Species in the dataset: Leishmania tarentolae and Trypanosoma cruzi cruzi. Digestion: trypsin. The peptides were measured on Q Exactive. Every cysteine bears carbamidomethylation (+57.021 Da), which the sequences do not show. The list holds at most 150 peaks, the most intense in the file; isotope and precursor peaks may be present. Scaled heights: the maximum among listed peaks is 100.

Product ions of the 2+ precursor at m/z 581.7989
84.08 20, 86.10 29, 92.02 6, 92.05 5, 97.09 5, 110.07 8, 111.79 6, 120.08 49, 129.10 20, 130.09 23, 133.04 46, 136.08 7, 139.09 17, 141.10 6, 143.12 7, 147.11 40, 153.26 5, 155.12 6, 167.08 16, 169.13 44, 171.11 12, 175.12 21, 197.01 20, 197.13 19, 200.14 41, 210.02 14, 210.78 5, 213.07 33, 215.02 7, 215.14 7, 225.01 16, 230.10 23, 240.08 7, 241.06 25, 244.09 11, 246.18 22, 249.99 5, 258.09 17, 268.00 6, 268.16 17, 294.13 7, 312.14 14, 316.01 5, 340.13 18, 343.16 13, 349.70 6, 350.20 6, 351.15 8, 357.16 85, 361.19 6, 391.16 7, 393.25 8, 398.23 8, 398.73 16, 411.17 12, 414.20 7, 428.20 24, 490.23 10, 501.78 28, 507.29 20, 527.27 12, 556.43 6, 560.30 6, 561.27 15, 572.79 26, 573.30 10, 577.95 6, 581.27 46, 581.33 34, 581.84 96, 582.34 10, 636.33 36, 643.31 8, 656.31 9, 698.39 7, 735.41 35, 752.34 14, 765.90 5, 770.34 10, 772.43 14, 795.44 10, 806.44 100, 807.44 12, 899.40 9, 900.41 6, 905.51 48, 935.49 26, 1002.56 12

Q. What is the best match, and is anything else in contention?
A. CPVAVENFVK
Posterior probability: 0.99

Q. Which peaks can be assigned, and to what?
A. {"806.44": "y7", "357.16": "b3", "120.08": "immonium F", "905.51": "y8", "133.04": "a1", "169.13": "internal-PV-CO", "147.11": "y1", "636.33": "y5", "735.41": "y6", "501.78": "y9^2", "572.79": "prec-H2O^2", "428.20": "b4", "230.10": "a2", "130.09": "y1-NH3", "246.18": "y2", "84.08": "immonium K-NH3", "129.10": "y1-H2O", "507.29": "y4", "197.13": "internal-PV", "268.16": "internal-PVA", "258.09": "b2", "752.34": "b7-H2O", "343.16": "internal-VEN", "171.11": "internal-VA", "1002.56": "y9", "527.27": "b5", "807.44": "y7 iso1", "244.09": "internal-EN", "490.23": "internal-VENF", "573.30": "prec-H2O^2 iso1", "770.34": "b7", "656.31": "b6", "899.40": "b8-H2O", "393.25": "y3", "414.20": "internal-AVEN", "240.08": "b2-H2O", "143.12": "internal-VA-CO", "391.16": "internal-ENF", "900.41": "b8-H2O iso1", "361.19": "internal-NFV"}

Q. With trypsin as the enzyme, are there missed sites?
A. There are none.

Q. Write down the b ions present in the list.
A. b2, b3, b4, b5, b6 and b7.

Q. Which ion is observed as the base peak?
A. m/z 806.44 is y7: the last 7 residues (AVENFVK), charge 1+.